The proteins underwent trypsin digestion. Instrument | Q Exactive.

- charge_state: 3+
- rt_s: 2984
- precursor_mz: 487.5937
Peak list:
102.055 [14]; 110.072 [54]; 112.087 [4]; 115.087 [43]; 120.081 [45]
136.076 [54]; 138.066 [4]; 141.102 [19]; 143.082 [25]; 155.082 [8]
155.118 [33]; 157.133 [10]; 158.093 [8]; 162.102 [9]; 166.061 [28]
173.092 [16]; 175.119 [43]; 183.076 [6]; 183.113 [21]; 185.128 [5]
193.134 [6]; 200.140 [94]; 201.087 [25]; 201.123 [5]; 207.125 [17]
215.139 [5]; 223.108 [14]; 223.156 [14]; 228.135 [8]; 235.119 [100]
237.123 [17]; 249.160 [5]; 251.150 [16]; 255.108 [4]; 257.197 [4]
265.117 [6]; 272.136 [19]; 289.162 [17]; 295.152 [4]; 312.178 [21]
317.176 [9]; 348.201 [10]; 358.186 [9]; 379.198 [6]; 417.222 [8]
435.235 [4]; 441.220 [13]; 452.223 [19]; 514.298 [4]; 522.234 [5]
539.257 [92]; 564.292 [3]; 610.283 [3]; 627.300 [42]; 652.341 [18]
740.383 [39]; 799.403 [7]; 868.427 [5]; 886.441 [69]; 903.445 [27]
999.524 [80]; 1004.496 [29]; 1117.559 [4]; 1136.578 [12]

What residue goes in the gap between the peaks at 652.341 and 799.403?
The residue mass of phenylalanine (F) is 147.068, which matches the gap of 147.062.

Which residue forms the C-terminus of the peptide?
Arginine, written R.

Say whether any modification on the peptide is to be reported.
Nope.

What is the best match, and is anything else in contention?
NIPHLSFLSYNR (0.99)

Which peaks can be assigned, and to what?
175.119 (y1+), 289.162 (y2+), 452.223 (y3+), 539.257 (y4+), 652.341 (y5+), 799.403 (y6+), 886.441 (y7+), 999.524 (y8+), 1136.578 (y9+), 228.135 (b2+), 158.093 (y1-NH3+), 272.136 (y2-NH3+), 522.234 (y4-NH3+), 868.427 (y7-H2O+), 200.140 (a2+), 183.113 (int(LS-H2O)), 201.123 (int(LS)), 207.125 (int(PH-CO)), 223.156 (int(HL-CO)), 235.119 (int(PH)), 251.150 (int(HL)), 348.201 (int(IPH)), 435.235 (int(PHLS)), 110.072 (immonium H), 112.087 (immonium R-NH3), 120.081 (immonium F), 136.076 (immonium Y)

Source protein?
Large ribosomal subunit protein uL4 (rplD, S6A981, Treponema pedis), residues 147 to 158.

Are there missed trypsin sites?
No missed sites.